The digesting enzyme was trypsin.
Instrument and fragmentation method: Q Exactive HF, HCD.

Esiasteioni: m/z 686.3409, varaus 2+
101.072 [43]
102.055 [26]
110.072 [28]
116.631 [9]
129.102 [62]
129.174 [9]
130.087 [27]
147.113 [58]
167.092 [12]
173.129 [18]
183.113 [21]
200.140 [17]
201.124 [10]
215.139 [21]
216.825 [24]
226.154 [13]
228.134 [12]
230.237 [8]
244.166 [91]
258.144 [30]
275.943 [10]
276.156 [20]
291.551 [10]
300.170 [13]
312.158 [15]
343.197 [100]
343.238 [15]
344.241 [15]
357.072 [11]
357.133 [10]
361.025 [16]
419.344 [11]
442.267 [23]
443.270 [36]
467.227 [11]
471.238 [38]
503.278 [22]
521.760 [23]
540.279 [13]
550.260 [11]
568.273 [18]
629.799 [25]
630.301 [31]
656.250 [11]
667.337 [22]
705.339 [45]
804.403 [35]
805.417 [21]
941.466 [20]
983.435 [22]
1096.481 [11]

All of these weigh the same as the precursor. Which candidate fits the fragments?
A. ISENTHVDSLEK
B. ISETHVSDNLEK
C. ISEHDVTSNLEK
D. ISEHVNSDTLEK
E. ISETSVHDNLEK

B, namely ISETHVSDNLEK. Matched b and y ions by option: 6 for A, 13 for B, 8 for C, 7 for D and 9 for E.

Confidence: 0.99
What each peak is:
- 102.055: immonium E
- 110.072: immonium H
- 129.102: y1-H2O+
- 130.087: y1-NH3+
- 147.113: y1+
- 173.129: a2+
- 183.113: b2-H2O+
- 200.140: int(NL-CO)
- 201.124: b2+
- 228.134: int(NL)
- 258.144: y2-H2O+
- 276.156: y2+
- 312.158: b3-H2O+
- 467.227: int(ETHV)
- 471.238: y8++
- 503.278: y4+
- 521.760: y9++
- 540.279: a5+
- 550.260: b5-H2O+
- 568.273: b5+
- 629.799: y11++
- 630.301: y11++ iso1
- 667.337: b6+
- 705.339: y6+
- 804.403: y7+
- 941.466: y8+
- 983.435: b9+